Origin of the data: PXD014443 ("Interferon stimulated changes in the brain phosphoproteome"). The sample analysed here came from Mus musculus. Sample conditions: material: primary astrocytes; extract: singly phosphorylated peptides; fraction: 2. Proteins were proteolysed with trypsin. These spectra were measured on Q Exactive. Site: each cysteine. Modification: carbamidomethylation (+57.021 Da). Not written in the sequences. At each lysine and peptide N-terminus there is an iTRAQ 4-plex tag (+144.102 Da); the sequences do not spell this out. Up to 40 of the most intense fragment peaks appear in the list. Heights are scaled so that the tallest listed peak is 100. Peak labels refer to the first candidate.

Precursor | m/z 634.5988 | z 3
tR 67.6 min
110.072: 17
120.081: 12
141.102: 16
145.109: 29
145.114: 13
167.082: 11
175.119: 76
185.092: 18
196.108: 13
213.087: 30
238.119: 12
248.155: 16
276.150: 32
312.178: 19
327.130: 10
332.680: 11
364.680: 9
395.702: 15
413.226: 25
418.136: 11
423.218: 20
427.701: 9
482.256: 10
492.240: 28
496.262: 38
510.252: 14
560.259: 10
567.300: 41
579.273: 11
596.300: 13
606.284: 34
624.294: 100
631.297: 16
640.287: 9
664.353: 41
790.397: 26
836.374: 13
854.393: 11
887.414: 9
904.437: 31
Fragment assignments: y1 at 175.119; y2 at 312.178; y3 at 413.226; y4 at 560.259; y5 at 631.297; y6(2+) at 364.680; b1 at 276.150; b2 at 423.218; b3 at 510.252; b4 at 624.294; b6 at 836.374; y4-64 at 496.262; y5-64 at 567.300; y6-64 at 664.353; y6-64(2+) at 332.680; y8-98 at 854.393; y8-98(2+) at 427.701; b3-18 at 492.240; b4-18 at 606.284; a1 at 248.155; a3 at 482.256; a4 at 596.300; int(PD-28) at 185.092; int(PD) at 213.087; int(NPD) at 327.130; H immonium at 110.072; F immonium at 120.081; tag ion at 145.109
Peptide matches:
1. MFSNPDNGS[Phospho]PAM[Oxidation]THR (confidence 0.99)
Modifications: phosphorylation on S9 and oxidation on M12; Theoretical neutral mass: 1900.7719 Da; Mass error: +1.4 ppm; Matched intensity: 80%; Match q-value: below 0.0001; Organism: Mus musculus; Residues whose order the peaks leave open: P5-D6, N7-S9